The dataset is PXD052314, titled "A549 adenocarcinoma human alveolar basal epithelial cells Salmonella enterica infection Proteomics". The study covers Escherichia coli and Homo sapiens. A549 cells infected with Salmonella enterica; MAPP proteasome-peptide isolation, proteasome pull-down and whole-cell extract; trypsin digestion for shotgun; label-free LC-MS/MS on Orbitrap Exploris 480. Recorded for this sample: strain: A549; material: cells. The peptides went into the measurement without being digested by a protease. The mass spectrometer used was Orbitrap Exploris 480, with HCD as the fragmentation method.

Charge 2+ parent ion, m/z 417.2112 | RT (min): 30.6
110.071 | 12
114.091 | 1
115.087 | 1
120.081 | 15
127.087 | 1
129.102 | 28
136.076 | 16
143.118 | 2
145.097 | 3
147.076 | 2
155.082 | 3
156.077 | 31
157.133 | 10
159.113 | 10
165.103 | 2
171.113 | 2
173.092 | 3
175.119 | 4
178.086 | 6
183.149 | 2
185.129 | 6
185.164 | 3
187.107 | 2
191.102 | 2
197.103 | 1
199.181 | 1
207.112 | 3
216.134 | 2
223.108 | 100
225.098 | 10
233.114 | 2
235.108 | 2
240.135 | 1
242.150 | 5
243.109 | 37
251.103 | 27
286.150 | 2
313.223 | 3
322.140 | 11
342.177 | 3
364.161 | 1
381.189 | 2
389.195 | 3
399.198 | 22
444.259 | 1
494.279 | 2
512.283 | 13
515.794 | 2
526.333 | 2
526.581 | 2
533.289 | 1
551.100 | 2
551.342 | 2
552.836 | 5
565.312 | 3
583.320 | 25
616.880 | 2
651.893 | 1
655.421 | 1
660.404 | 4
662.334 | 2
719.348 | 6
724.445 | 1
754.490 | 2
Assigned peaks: 156.077 y1, 243.109 y2, 342.177 y3, 399.198 y4, 512.283 y5, 583.320 y6, 251.103 b2, 322.140 b3, 225.098 y2-H2O, 381.189 y4-H2O, 565.312 y6-H2O, 223.108 a2, 143.118 internal-IG-CO, 157.133 internal-AI-CO, 159.113 internal-VS-CO, 171.113 internal-IG, 185.129 internal-AI, 187.107 internal-VS, 207.112 internal-YA-CO, 235.108 internal-YA, 242.150 internal-AIG, 110.071 immonium H, 136.076 immonium Y
Candidates, best first:
1) SYAIGVSH (near certain, 99%)
Mass error: -0.1 ppm
Bond coverage: 6 of 7
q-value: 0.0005
Protein: S-adenosylmethionine synthase isoform type-2 (MAT2A, P31153)
Taxon: Homo sapiens
Observed mass: 832.408 Da